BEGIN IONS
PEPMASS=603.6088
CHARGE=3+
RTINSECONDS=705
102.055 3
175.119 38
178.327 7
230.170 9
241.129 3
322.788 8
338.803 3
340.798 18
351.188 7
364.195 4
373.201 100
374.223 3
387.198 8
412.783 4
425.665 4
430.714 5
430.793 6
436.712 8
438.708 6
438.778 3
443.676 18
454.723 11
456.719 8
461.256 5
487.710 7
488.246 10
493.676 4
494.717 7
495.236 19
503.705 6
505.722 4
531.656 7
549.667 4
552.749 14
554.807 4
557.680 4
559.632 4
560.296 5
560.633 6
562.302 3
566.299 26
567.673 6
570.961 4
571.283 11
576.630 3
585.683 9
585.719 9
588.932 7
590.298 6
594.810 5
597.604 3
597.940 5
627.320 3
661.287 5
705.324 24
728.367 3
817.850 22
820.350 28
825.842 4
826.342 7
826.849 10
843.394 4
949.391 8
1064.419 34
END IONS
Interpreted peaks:
175.119	y1 +R
387.198	y3 +PD
488.246	y4 +T
373.201	y6 2+ +TR
430.714	y7 2+ +D
495.236	y8 2+ +E
552.749	y9 2+ +D
374.223	b2 +[TMT6plex]-GS
461.256	b3 +S
590.298	b4 +E
705.324	b5 +D
820.350	b6 +D
949.391	b7 +E
1064.419	b8 +D
661.287	b10 2+ +TR
817.850	b13 2+ +TPD
627.320	y5-NH3
728.367	y6-NH3
364.195	y6-H2O 2+
843.394	y7-NH3
562.302	a4
597.604	precursor-H2O 3+
102.055	imm(E)
230.170	tag ion
597.940	precursor-H2O 3+ isotope
Call: [TMT6plex]-GSSEDDEDTRTPDR (prob. 99%)
Mods: a TMT 6/10/11-plex tag on the N-terminus
Theoretical neutral mass: 1807.8023 Da
Intensity explained: 57%
Cleavages seen: 10 of 13
From protein: LEM domain-containing protein 2 (Lemd2, Q6DVA0)
Residues: 148-161
Observed mass: 1807.805 Da
Residues the ladder does not order: G1-S2, T9-R10, P12-D13

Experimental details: Organism(s): Mus musculus. The sample: strain: C57BL/6J; material: quadriceps muscle; extract: TiO2 phosphopeptide enrichment (acetyl-lysine flow-through); sex: male; mixed groups: young, aged, aged + Corylin, pooled reference. Proteolytic enzyme: trypsin. Mass spectrometer used: Orbitrap Fusion Lumos.